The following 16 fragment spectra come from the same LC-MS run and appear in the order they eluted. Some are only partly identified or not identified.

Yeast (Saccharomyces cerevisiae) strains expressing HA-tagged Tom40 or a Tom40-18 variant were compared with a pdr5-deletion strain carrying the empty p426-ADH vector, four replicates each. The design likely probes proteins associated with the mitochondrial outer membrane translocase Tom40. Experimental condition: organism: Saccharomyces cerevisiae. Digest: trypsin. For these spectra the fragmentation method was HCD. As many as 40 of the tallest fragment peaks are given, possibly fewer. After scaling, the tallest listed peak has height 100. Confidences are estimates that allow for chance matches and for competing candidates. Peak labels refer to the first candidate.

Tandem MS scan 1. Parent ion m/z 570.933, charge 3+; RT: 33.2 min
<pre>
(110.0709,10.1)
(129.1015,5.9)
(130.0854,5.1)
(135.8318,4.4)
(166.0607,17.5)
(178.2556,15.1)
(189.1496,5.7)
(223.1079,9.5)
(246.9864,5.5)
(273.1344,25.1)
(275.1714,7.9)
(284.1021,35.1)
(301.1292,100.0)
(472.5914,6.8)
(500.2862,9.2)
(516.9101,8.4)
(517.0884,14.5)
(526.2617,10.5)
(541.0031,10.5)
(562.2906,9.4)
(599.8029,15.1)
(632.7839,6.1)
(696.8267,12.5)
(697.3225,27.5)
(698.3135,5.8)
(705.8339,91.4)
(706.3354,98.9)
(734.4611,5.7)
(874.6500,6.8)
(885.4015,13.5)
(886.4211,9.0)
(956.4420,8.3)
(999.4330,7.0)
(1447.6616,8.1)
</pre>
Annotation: [(275.1714, "y2"), (885.4015, "y8"), (956.4420, "y9"), (705.8339, "y13^2+"), (301.1292, "b2"), (129.1015, "y1-H2O"), (130.0854, "y1-NH3"), (696.8267, "y13-H2O^2+"), (697.3225, "y13-NH3^2+"), (273.1344, "a2"), (526.2617, "int(PDKNA)"), (110.0709, "immonium H"), (706.3354, "y13^2+ isotope")]
Suggested sequence: YHPDKNAGSEEAHQK
Est. probability: 90%
Runners-up: none found
Mods: none
Elemental formula: C72H107N23O26
Cleavages seen: 4 of 14
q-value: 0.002
Residues the ladder does not order: Y1-H2, P3-N6, G8-H13, Q14-K15

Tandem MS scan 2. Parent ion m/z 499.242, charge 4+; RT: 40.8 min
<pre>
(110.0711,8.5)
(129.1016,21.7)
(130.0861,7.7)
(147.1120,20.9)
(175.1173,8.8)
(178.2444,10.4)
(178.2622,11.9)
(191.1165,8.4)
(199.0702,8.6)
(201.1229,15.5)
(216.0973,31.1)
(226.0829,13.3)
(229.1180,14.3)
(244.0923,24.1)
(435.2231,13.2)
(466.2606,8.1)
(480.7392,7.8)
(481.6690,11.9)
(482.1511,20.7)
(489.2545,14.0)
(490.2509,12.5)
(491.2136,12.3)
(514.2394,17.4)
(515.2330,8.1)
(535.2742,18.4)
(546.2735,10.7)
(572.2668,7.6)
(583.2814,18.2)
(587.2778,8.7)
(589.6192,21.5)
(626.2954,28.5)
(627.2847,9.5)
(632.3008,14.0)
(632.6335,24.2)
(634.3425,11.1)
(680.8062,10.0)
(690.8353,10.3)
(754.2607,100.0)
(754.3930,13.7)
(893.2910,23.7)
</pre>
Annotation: [(147.1120, "y1"), (535.2742, "y5"), (634.3425, "y6"), (572.2668, "y10^2+"), (546.2735, "y14^3+"), (632.3008, "y16^3+"), (229.1180, "b2"), (680.8062, "b11^2+"), (129.1016, "y1-H2O"), (130.0861, "y1-NH3"), (201.1229, "a2"), (110.0711, "immonium H"), (632.6335, "y16^3+ isotope")]
Suggested sequence: VEEKEHVENEHVTESAK
Est. probability: 90%
Runners-up: none found
Mods: none
Elemental formula: C83H132N24O33
Cleavages seen: 7 of 16
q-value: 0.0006
Residues the ladder does not order: K4-V7, E8-H11, T13-A16

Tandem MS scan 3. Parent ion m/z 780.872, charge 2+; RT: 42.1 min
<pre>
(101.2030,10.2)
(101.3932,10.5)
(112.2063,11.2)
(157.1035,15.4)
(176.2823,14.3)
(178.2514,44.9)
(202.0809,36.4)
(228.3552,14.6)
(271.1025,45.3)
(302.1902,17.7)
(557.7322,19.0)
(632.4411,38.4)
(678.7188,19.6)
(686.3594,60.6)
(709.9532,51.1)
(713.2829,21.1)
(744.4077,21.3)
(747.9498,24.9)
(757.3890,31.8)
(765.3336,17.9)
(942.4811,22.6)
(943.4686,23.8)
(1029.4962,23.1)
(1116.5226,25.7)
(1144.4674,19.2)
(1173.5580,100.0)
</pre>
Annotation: [(686.3594, "y6"), (757.3890, "y7"), (942.4811, "y9"), (1029.4962, "y10"), (1116.5226, "y11"), (1173.5580, "y12"), (202.0809, "b2"), (271.1025, "b3-H2O")]
Suggested sequence: NSSVGSSANAGPTQQR
Est. probability: 90%
Runners-up: none found
Mods: none
Elemental formula: C60H101N23O26
Cleavages seen: 7 of 15
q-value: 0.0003
Residues the ladder does not order: N1-S2, S3-V4, A8-N9, G11-R16

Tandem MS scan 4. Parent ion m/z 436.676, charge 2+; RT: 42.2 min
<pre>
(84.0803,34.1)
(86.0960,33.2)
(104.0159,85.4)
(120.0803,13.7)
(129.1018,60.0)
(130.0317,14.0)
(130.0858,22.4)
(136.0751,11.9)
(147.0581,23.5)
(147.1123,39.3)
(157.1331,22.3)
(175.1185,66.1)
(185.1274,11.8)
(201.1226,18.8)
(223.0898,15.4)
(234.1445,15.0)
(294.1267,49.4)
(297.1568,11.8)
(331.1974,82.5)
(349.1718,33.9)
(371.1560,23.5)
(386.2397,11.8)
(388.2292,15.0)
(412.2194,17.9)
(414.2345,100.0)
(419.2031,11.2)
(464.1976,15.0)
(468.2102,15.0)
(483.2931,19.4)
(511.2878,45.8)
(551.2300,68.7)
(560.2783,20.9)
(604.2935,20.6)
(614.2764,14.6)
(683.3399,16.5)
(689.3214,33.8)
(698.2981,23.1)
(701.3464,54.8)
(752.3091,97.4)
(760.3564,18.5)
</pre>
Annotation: [(147.1123, "y1"), (349.1718, "y3"), (464.1976, "y4"), (551.2300, "y5"), (698.2981, "y6"), (129.1018, "y1-H2O"), (130.0858, "y1-NH3"), (147.0581, "a1"), (294.1267, "a2"), (84.0803, "immonium K-NH3"), (120.0803, "immonium F")]
Suggested sequence: C[+71.0371]FSDSDK
Est. probability: 90%
Runners-up: none found
Probable co-eluting peptide: KADVPPPSADPSK/3 at m/z 436.90, with y2 234.1445, y3 331.1974, b4 414.2345, b5 511.2878, y6 604.2935, y7 701.3464

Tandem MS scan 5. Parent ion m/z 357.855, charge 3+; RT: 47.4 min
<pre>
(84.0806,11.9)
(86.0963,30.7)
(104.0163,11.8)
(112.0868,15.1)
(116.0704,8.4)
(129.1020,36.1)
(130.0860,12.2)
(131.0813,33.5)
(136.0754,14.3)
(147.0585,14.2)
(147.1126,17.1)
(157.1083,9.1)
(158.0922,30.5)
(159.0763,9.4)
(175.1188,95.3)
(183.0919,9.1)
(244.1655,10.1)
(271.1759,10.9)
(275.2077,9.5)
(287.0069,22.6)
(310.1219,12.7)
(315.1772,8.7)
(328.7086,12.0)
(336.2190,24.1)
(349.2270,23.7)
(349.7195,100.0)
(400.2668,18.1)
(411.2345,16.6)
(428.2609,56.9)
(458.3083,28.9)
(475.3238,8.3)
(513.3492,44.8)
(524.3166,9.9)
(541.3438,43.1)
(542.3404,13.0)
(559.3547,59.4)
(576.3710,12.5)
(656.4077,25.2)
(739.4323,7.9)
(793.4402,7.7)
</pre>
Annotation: [(147.1126, "y1"), (275.2077, "y2"), (475.3238, "y4"), (576.3710, "y5"), (739.4323, "y6"), (159.0763, "b2"), (129.1020, "y1-H2O"), (130.0860, "y1-NH3"), (131.0813, "a2"), (84.0806, "immonium K-NH3"), (86.0963, "immonium L/I"), (136.0754, "immonium Y")]
Suggested sequence: SAC[+71.0371]YTSLKK
Est. probability: 90%
Runners-up: none found

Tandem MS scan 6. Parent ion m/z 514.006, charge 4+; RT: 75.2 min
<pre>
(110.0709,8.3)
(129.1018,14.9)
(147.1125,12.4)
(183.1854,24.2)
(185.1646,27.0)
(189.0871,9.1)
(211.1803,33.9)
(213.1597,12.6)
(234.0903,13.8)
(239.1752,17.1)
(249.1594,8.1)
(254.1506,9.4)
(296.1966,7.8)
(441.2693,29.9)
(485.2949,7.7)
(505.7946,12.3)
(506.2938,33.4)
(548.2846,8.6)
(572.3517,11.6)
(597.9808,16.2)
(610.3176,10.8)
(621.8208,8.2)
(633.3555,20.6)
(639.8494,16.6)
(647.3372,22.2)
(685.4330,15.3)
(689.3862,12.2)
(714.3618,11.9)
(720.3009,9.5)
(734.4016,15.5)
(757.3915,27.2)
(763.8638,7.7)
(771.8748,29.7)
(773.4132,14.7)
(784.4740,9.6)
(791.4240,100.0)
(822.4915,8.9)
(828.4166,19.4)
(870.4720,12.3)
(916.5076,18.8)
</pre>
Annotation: [(572.3517, "y5"), (685.4330, "y6"), (822.4915, "y7"), (639.8494, "y12^2+"), (689.3862, "y13^2+"), (597.9808, "y17^3+"), (234.0903, "a2"), (110.0709, "immonium H")]
Suggested sequence: SC[+71.0371]GYGHVGDGNIHLNIAVR
Est. probability: 90%
Runners-up: none found

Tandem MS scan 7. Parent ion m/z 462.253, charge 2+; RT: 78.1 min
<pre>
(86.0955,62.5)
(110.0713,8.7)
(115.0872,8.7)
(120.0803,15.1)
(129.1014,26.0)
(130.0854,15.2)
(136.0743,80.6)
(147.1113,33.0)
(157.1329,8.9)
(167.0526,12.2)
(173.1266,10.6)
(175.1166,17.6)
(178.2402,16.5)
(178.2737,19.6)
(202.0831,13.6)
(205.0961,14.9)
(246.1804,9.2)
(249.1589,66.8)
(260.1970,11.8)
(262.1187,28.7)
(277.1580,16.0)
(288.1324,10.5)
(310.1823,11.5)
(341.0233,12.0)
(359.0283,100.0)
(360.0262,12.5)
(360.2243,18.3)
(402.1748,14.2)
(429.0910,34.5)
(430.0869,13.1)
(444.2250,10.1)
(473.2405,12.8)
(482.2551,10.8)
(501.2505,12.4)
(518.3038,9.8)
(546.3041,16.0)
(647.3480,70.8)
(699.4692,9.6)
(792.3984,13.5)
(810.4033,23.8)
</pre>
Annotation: [(147.1113, "y1"), (246.1804, "y2"), (360.2243, "y3"), (546.3041, "y4"), (647.3480, "y5"), (810.4033, "y6"), (277.1580, "b2"), (129.1014, "y1-H2O"), (130.0854, "y1-NH3"), (792.3984, "y6-H2O"), (249.1589, "a2"), (288.1324, "int(TW)"), (402.1748, "int(TWN)"), (86.0955, "immonium L/I"), (136.0743, "immonium Y")]
Suggested sequence: LYTWNVK
Est. probability: 99%
Runners-up: none found
Mods: none
Elemental formula: C45H66N10O11
Cleavages seen: 6 of 6
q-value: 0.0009
Residues the ladder does not order: none

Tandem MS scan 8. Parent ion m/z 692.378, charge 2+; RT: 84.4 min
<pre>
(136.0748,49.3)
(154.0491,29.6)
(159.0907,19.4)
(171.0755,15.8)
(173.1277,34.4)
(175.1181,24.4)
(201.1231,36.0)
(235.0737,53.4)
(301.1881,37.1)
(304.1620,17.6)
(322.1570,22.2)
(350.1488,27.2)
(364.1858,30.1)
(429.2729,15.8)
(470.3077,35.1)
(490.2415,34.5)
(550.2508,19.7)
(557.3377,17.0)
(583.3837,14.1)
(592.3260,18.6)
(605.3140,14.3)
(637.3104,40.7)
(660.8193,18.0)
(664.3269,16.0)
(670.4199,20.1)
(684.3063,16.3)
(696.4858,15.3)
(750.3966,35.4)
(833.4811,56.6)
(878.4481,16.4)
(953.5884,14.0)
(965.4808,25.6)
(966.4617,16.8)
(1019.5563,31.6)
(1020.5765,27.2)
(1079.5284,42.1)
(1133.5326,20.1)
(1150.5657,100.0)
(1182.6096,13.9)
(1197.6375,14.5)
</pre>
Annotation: [(175.1181, "y1"), (470.3077, "y4"), (583.3837, "y5"), (696.4858, "y6"), (953.5884, "y8"), (1197.6375, "y10")]
Suggested sequence: VSDEEQLLPVVR
Est. probability: 90%
Runners-up: none found
Mods: none
Elemental formula: C60H102N16O21
Cleavages seen: 6 of 11
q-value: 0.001
Residues the ladder does not order: V1-S2, D3-E4, E5-Q6, P9-V11
Probable co-eluting peptide: SM(+15.99)ANSQLFWER/2 at m/z 692.82, with b2 235.0737, y2 304.1620, y3 490.2415, y4 637.3104, y6 878.4481, y7 965.4808, y8 1079.5284, y9 1150.5657

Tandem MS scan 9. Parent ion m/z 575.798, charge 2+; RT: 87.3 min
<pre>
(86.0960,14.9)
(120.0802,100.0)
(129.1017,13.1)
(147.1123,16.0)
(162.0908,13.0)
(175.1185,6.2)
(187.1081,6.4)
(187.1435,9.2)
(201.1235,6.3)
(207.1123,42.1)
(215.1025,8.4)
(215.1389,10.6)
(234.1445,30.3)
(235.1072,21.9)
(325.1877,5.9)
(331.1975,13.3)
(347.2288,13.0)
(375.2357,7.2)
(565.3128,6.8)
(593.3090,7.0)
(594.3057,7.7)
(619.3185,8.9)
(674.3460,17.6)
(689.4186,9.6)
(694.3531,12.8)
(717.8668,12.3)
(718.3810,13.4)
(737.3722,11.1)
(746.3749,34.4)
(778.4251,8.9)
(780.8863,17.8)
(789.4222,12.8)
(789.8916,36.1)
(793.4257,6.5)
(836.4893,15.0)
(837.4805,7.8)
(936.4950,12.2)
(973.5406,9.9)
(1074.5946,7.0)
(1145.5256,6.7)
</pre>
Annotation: [(147.1123, "y1"), (619.3185, "y5"), (718.3810, "y6"), (789.4222, "y7"), (936.4950, "y8"), (215.1025, "b2"), (129.1017, "y1-H2O"), (187.1081, "a2"), (120.0802, "immonium F")]
Suggested sequence: VDFAVTWANK
Est. probability: 99%
Runners-up: none found
Mods: none
Elemental formula: C54H79N13O15
Cleavages seen: 5 of 9
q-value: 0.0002
Residues the ladder does not order: V1-D2, T6-N9

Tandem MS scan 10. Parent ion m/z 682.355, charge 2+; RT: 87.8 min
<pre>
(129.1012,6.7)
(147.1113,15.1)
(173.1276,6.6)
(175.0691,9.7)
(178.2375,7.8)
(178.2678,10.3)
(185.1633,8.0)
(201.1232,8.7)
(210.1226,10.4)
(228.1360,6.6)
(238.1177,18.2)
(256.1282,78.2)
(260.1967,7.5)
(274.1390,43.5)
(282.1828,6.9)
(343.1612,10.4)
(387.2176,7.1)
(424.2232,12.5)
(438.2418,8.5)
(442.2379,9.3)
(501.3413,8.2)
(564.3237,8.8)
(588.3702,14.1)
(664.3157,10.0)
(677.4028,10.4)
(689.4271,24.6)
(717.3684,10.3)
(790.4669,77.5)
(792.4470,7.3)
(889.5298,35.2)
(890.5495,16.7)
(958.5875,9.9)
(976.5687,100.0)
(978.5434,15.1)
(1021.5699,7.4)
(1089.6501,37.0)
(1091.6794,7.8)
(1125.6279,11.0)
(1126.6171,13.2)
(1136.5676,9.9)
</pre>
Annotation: [(147.1113, "y1"), (564.3237, "y5"), (677.4028, "y6"), (790.4669, "y7"), (1021.5699, "y9"), (1136.5676, "y10"), (228.1360, "b2"), (343.1612, "b3"), (129.1012, "y1-H2O"), (210.1226, "b2-H2O")]
Suggested sequence: LNDGC[+71.0371]IIGFNVK
Est. probability: 90%
Runners-up: none found
Probable co-eluting peptide: SSVLSVTTSQLIK/2 at m/z 681.90, with y2 260.1967, b3 274.1390, y4 501.3413, y5 588.3702, y9 976.5687, y10 1089.6501

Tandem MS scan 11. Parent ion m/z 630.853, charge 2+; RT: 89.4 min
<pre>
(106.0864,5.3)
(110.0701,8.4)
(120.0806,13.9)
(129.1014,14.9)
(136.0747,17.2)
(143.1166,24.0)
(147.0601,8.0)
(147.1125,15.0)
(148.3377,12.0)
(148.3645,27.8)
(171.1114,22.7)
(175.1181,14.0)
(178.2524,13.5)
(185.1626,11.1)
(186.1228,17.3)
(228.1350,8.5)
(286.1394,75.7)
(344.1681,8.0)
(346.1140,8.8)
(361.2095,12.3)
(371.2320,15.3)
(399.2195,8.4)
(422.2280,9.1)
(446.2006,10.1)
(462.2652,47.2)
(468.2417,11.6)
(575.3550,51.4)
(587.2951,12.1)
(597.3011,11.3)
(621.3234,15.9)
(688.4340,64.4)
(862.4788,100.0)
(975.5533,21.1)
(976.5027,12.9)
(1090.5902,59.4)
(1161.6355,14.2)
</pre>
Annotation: [(175.1181, "y1"), (462.2652, "y4"), (575.3550, "y5"), (688.4340, "y6"), (862.4788, "y7"), (975.5533, "y8"), (1090.5902, "y9"), (1161.6355, "y10"), (171.1114, "b2"), (286.1394, "b3"), (399.2195, "b4"), (143.1166, "a2")]
Suggested sequence: VADLC[+71.0371]LITSVR
Est. probability: 90%
Runners-up: none found

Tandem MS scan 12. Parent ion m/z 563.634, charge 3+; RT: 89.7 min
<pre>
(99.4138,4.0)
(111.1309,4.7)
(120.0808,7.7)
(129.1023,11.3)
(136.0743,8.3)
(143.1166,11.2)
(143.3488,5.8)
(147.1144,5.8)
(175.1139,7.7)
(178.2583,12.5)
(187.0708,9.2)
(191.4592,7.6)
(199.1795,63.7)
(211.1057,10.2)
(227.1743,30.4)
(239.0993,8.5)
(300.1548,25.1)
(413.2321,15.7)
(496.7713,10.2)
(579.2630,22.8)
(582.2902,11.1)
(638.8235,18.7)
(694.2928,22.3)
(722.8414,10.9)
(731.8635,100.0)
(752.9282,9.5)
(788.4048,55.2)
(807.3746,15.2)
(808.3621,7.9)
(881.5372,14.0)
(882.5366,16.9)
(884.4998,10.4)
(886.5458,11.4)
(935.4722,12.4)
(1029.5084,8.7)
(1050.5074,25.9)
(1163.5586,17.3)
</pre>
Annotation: [(147.1144, "y1"), (579.2630, "y5"), (694.2928, "y6"), (807.3746, "y7"), (935.4722, "y8"), (1050.5074, "y9"), (1163.5586, "y10"), (582.2902, "y10^2+"), (638.8235, "y11^2+"), (731.8635, "y13^2+"), (788.4048, "y14^2+"), (227.1743, "b2"), (413.2321, "b4"), (882.5366, "b8"), (129.1023, "y1-H2O"), (199.1795, "a2"), (187.0708, "int(GE)"), (300.1548, "int(LGE)")]
Suggested sequence: ILGEILDKIDSGC[+71.0371]NK
Est. probability: 90%
Runners-up: none found

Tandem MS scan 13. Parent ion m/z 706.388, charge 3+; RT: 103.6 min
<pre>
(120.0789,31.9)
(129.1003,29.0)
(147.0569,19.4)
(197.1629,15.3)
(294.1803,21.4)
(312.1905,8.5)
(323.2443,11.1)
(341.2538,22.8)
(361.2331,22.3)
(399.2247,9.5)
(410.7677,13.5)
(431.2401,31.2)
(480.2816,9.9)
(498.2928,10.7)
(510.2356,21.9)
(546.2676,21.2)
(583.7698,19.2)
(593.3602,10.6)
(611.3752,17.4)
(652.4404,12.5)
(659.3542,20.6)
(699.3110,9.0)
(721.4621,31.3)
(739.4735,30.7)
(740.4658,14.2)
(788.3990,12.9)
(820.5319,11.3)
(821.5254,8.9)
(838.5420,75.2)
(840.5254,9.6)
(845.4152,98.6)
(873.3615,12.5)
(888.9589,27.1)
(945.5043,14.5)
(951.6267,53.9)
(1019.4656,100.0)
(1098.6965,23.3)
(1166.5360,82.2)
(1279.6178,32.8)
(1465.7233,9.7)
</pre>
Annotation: [(294.1803, "y2"), (431.2401, "y3"), (546.2676, "y4"), (659.3542, "y5"), (788.3990, "y6"), (845.4152, "y7"), (1019.4656, "y8"), (510.2356, "y8^2+"), (1166.5360, "y9"), (583.7698, "y9^2+"), (1279.6178, "y10"), (1465.7233, "y12"), (888.9589, "y15^2+"), (945.5043, "y16^2+"), (341.2538, "b3"), (652.4404, "b6"), (739.4735, "b7"), (838.5420, "b8"), (951.6267, "b9"), (1098.6965, "b10"), (323.2443, "b3-H2O"), (721.4621, "b7-H2O"), (361.2331, "b7-H2O^2+"), (820.5319, "b8-H2O"), (821.5254, "b8-NH3"), (410.7677, "b8-H2O^2+"), (312.1905, "int(LPT)"), (399.2247, "int(PTLS)"), (498.2928, "int(PTLSV)"), (611.3752, "int(PTLSVL)"), (120.0789, "immonium F")]
Suggested sequence: KVLPTLSVLFC[+71.0371]GEIDHFK
Est. probability: 90%
Runners-up: none found

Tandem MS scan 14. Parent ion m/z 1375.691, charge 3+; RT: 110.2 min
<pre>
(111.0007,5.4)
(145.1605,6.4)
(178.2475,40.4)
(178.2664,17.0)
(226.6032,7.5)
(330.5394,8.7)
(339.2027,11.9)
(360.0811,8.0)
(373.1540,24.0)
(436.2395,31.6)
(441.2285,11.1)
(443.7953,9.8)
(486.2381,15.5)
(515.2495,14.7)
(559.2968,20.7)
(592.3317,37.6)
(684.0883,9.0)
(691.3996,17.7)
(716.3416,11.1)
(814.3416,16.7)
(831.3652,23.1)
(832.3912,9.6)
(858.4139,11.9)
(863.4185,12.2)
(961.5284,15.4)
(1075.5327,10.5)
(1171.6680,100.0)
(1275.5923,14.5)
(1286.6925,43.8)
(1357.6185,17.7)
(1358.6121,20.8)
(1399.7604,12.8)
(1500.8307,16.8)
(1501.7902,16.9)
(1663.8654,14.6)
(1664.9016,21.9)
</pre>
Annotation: [(436.2395, "y4"), (592.3317, "y6"), (691.3996, "y7"), (961.5284, "y10"), (1171.6680, "y12"), (1286.6925, "y13"), (1399.7604, "y14"), (1500.8307, "y15"), (1663.8654, "y16"), (515.2495, "b5"), (831.3652, "b8"), (814.3416, "b8-NH3"), (339.2027, "int(PLQ)"), (373.1540, "int(PM(+15.99)Q)"), (486.2381, "int(PM(+15.99)QL)")]
Suggested sequence: DTLNAMNAPLQGYPTELFPM(+15.99)QLYTLDPLGNVVGVTSTK
Est. probability: 90%
Runners-up: none found
Mods: oxidation on M20
Elemental formula: C184H290N44O59S2
Cleavages seen: 11 of 37
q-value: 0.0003
Residues the ladder does not order: D1-A5, M6-A8, P9-L22, P27-L28, G29-V31, G33-V34, T35-K38

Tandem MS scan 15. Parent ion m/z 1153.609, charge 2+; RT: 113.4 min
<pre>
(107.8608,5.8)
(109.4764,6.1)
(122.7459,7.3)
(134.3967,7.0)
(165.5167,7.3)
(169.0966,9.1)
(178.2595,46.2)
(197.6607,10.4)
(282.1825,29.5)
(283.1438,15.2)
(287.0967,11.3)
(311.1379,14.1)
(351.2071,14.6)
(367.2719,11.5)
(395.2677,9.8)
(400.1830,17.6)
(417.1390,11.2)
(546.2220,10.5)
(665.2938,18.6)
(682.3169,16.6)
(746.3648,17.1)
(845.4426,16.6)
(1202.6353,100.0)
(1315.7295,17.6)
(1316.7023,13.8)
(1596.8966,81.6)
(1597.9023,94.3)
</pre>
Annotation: [(746.3648, "y6"), (845.4426, "y7"), (1202.6353, "y10"), (1315.7295, "y11"), (1596.8966, "y14"), (311.1379, "b2"), (283.1438, "a2"), (169.0966, "int(PA)"), (282.1825, "int(LPA)"), (287.0967, "int(NDG)"), (400.1830, "int(NDGL)"), (1597.9023, "y14 isotope")]
Suggested sequence: YFNDGLPALIPFLVEQLNDK
Est. probability: 90%
Runners-up: none found
Mods: none
Elemental formula: C109H164N24O31
Cleavages seen: 6 of 19
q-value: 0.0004
Residues the ladder does not order: Y1-F2, N3-L6, P7-L9, P11-L13, E15-K20

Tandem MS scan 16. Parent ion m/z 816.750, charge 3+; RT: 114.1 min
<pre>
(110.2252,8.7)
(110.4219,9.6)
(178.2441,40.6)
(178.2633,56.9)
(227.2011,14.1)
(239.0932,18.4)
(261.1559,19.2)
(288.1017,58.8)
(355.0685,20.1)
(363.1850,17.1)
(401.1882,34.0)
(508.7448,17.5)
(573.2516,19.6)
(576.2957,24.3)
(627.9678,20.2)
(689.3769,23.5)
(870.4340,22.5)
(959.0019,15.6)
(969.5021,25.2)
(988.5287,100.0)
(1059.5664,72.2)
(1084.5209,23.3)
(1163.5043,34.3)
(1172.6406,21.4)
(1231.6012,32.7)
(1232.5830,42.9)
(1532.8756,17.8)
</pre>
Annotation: [(363.1850, "y3"), (576.2957, "y5"), (689.3769, "y6"), (988.5287, "y9"), (1059.5664, "y10"), (1172.6406, "y11"), (959.0019, "y18^2+"), (1163.5043, "b11")]
Suggested sequence: IDMGDGTNLVM(+15.99)ILAGELLNVSEK
Est. probability: 50%
Runners-up: IDM(+15.99)GDGTNLVMILAGELLNVSEK, probability 35%
Localization is not certain.